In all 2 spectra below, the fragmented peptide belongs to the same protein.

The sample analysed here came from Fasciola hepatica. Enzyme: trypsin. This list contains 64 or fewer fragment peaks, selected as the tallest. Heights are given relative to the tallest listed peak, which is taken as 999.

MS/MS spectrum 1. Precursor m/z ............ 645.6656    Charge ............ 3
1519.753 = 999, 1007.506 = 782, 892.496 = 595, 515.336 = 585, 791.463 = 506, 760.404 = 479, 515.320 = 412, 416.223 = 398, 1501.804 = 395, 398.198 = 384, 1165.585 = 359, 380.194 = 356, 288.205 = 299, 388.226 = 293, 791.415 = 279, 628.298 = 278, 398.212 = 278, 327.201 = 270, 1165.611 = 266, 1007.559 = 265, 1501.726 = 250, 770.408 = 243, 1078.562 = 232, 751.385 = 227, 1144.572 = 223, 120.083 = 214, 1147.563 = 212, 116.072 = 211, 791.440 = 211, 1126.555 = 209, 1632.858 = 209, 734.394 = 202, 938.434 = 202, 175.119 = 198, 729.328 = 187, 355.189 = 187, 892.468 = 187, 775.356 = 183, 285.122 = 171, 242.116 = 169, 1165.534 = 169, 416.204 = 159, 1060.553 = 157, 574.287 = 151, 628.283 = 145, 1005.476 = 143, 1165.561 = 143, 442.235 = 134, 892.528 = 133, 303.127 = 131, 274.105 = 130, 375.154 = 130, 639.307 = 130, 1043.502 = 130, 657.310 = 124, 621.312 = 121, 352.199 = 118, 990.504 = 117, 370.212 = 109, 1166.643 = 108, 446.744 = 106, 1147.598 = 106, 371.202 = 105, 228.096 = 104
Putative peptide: GSTGLPSGISADTFENIIR
Assignment confidence: high
Matched peaks:
1519.753 = 999 = y14, 1007.506 = 782 = y8, 892.496 = 595 = y7, 515.336 = 585 = y4, 791.463 = 506 = unassigned, 760.404 = 479 = y14 2+, 515.320 = 412 = unassigned, 416.223 = 398 = unassigned, 1501.804 = 395 = unassigned, 398.198 = 384 = b5-H2O, 1165.585 = 359 = y10, 380.194 = 356 = unassigned, 288.205 = 299 = y2, 388.226 = 293 = unassigned, 791.415 = 279 = unassigned, 628.298 = 278 = unassigned, 398.212 = 278 = unassigned, 327.201 = 270 = unassigned, 1165.611 = 266 = unassigned, 1007.559 = 265 = unassigned, 1501.726 = 250 = unassigned, 770.408 = 243 = b9, 1078.562 = 232 = y9, 751.385 = 227 = y14-H2O 2+, 1144.572 = 223 = unassigned, 120.083 = 214 = Imm-F, 1147.563 = 212 = y10-H2O, 116.072 = 211 = unassigned, 791.440 = 211 = y6, 1126.555 = 209 = b13-H2O, 1632.858 = 209 = y15, 734.394 = 202 = unassigned, 938.434 = 202 = unassigned, 175.119 = 198 = y1, 729.328 = 187 = unassigned, 355.189 = 187 = unassigned, 892.468 = 187 = unassigned, 775.356 = 183 = unassigned, 285.122 = 171 = b4-H2O, 242.116 = 169 = unassigned, 1165.534 = 169 = unassigned, 416.204 = 159 = unassigned, 1060.553 = 157 = y9-H2O, 574.287 = 151 = y10-H2O 2+, 628.283 = 145 = unassigned, 1005.476 = 143 = unassigned, 1165.561 = 143 = unassigned, 442.235 = 134 = unassigned, 892.528 = 133 = unassigned, 303.127 = 131 = b4, 274.105 = 130 = internal SAD, 375.154 = 130 = internal SADT, 639.307 = 130 = b8-H2O, 1043.502 = 130 = b12, 657.310 = 124 = b8, 621.312 = 121 = unassigned, 352.199 = 118 = unassigned, 990.504 = 117 = y8-NH3, 370.212 = 109 = unassigned, 1166.643 = 108 = unassigned, 446.744 = 106 = y7 2+, 1147.598 = 106 = unassigned, 371.202 = 105 = unassigned, 228.096 = 104 = b3-H2O

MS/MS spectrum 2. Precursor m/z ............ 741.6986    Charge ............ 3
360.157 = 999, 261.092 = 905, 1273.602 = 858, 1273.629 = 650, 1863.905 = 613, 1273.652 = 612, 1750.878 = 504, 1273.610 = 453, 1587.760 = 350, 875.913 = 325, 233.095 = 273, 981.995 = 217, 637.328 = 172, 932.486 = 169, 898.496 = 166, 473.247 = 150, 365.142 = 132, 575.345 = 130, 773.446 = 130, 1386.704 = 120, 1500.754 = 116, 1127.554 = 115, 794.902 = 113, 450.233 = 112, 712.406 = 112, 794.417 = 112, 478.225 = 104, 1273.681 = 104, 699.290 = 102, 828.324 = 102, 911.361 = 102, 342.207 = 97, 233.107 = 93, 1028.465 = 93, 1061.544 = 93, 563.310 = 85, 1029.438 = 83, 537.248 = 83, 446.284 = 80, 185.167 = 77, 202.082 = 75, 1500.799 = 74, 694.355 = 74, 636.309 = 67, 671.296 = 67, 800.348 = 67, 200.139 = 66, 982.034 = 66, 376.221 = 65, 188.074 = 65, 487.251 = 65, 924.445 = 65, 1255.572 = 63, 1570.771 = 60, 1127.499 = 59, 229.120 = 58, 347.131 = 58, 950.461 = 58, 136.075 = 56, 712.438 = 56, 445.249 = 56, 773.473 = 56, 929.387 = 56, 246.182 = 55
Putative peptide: MEVLYSNLPDYWHETVVK
Assignment confidence: high
Matched peaks:
360.157 = 999 = b3, 261.092 = 905 = b2, 1273.602 = 858 = unassigned, 1273.629 = 650 = y10, 1863.905 = 613 = y15, 1273.652 = 612 = unassigned, 1750.878 = 504 = y14, 1273.610 = 453 = unassigned, 1587.760 = 350 = y13, 875.913 = 325 = y14 2+, 233.095 = 273 = a2, 981.995 = 217 = y16 2+, 637.328 = 172 = unassigned, 932.486 = 169 = unassigned, 898.496 = 166 = unassigned, 473.247 = 150 = b4, 365.142 = 132 = unassigned, 575.345 = 130 = y5, 773.446 = 130 = unassigned, 1386.704 = 120 = y11, 1500.754 = 116 = y12, 1127.554 = 115 = unassigned, 794.902 = 113 = unassigned, 450.233 = 112 = unassigned, 712.406 = 112 = y6, 794.417 = 112 = unassigned, 478.225 = 104 = unassigned, 1273.681 = 104 = unassigned, 699.290 = 102 = internal PDYWH, 828.324 = 102 = unassigned, 911.361 = 102 = unassigned, 342.207 = 97 = unassigned, 233.107 = 93 = unassigned, 1028.465 = 93 = unassigned, 1061.544 = 93 = y8, 563.310 = 85 = unassigned, 1029.438 = 83 = unassigned, 537.248 = 83 = unassigned, 446.284 = 80 = unassigned, 185.167 = 77 = unassigned, 202.082 = 75 = internal SN, 1500.799 = 74 = unassigned, 694.355 = 74 = unassigned, 636.309 = 67 = b5, 671.296 = 67 = unassigned, 800.348 = 67 = unassigned, 200.139 = 66 = unassigned, 982.034 = 66 = unassigned, 376.221 = 65 = unassigned, 188.074 = 65 = unassigned, 487.251 = 65 = unassigned, 924.445 = 65 = unassigned, 1255.572 = 63 = unassigned, 1570.771 = 60 = y13-NH3, 1127.499 = 59 = unassigned, 229.120 = 58 = internal EV, 347.131 = 58 = unassigned, 950.461 = 58 = b8, 136.075 = 56 = Imm-Y, 712.438 = 56 = unassigned, 445.249 = 56 = a4, 773.473 = 56 = unassigned, 929.387 = 56 = unassigned, 246.182 = 55 = y2

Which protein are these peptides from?
Uncharacterized protein (D915_005063, A0A4E0S186).

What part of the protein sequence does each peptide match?
GSTGLPSGISADTFENIIR (50-68), MEVLYSNLPDYWHETVVK (132-149).

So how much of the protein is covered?
37 of 221 residues covered (17%).